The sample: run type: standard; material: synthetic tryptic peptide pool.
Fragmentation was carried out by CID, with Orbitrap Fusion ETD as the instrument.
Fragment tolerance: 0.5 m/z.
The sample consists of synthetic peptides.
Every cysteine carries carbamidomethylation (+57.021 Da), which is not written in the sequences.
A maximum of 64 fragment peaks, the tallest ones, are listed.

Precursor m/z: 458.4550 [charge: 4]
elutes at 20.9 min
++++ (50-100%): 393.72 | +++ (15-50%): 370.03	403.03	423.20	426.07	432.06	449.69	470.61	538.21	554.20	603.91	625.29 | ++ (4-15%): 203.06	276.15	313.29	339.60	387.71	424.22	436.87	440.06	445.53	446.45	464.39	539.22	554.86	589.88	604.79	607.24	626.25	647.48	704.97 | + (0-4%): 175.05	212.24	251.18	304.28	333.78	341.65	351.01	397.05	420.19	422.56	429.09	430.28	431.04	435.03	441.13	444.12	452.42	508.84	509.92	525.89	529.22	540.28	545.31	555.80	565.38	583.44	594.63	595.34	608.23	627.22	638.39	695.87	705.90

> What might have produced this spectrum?
HLYDHSHCGVSDFTR
Confidence: confident
Also possible: -

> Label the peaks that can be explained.
625.29: y5 | 603.91: b10++ | 403.03: b10+++ | 432.06: b11+++ | 423.20: y3 | 554.20: b9++ | 370.03: b9+++ | 538.21: y4 | 626.25: y5 isotope | 313.29: y5++ | 704.97: b12++ | 276.15: y2 | 424.22: y3 isotope | 539.22: y4 isotope | 607.24: y5-H2O | 529.22: b4 | 175.05: y1 | 608.23: y5-H2O isotope